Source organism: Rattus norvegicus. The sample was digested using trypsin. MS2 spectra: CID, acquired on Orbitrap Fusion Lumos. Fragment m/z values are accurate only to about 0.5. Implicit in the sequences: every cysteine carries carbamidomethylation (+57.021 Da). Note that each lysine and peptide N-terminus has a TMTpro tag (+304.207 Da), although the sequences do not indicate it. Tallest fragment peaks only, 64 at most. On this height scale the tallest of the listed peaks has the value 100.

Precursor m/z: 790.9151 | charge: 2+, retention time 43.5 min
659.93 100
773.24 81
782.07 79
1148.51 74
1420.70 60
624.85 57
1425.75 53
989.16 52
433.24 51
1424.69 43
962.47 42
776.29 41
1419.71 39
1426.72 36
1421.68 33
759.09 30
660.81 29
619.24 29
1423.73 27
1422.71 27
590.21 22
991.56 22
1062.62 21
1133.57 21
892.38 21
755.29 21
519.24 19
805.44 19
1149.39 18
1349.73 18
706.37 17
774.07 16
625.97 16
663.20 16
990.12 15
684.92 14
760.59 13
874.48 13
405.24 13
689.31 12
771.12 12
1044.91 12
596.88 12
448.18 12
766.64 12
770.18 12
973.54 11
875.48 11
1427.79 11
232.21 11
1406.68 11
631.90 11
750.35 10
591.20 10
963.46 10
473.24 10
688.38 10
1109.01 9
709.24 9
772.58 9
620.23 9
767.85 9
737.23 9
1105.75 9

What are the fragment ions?
y2 +GR = 232.21; y4 +SE = 448.18; y5 +A = 519.24; y6 +A = 590.21; y8 +SV = 776.29; y10 +SV = 962.47; y12 +GE = 1148.51; b1 +Q = 433.24; b3 +GE = 619.24; b4 +S = 706.37; b5 +V = 805.44; b6 +S = 892.38; b7 +V = 991.56; b8 +A = 1062.62; b9 +A = 1133.57; b11 +SE = 1349.73; b12 +G = 1406.68; b2-NH3 = 473.24; b4-H2O = 688.38; b6-H2O = 874.48; b7-H2O = 973.54; a1 = 405.24; y7 or b4-NH3 = 689.31; prec-H2O²⁺ = 782.07; b3 iso1 = 620.23; y10 iso1 = 963.46; y12 iso1 = 1149.39

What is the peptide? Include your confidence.
QGESVSVAASEGR [firm, 99%]

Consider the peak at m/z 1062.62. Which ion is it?
m/z 1062.62 is due to b8, that is, the first 8 residues (QGESVSVA), charge 1+.

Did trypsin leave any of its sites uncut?
None were missed.